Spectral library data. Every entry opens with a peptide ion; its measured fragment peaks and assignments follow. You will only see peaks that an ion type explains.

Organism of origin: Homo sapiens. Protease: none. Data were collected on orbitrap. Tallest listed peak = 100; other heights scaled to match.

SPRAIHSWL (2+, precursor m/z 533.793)
132.102 [16.1] (y1)
159.092 [67.8] (imm W)
341.195 [7.2] (b3)
366.202 [19.2] (b7-H2O²⁺)
384.237 [3.8] (a4)
412.232 [8.7] (b4)
468.247 [8.6] (b8²⁺)
497.321 [30.3] (a5)
524.790 [3.8] (prec-H2O²⁺)
525.317 [42.0] (b5)
634.381 [85.4] (a6)
644.365 [9.5] (b6-H2O)
662.376 [100.0] (b6)
721.412 [33.2] (a7)
731.396 [19.0] (b7-H2O)
749.407 [86.3] (b7)
917.474 [8.8] (b8-H2O)
Estimated probability: 0.99

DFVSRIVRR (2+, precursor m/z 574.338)
120.081 [5.7] (imm F)
157.109 [6.8] (y1-H2O)
158.093 [2.8] (y1-NH3)
175.119 [49.7] (y1)
235.108 [20.3] (a2)
263.103 [14.3] (b2)
362.172 [2.8] (b3)
507.820 [4.6] (y8-H2O²⁺)
526.349 [2.4] (y4-NH3)
543.373 [1.5] (y4)
565.334 [18.1] (prec-H2O²⁺)
588.279 [1.9] (b5-NH3)
605.305 [4.9] (b5)
718.389 [2.9] (b6)
769.479 [2.7] (y6-NH3)
868.553 [3.1] (y7-NH3)
956.535 [8.7] (b8-NH3)
973.560 [12.9] (b8)
1015.617 [35.5] (y8-NH3)
1032.643 [28.6] (y8)
1147.671 [100.0] (prec)
Estimated probability: 0.99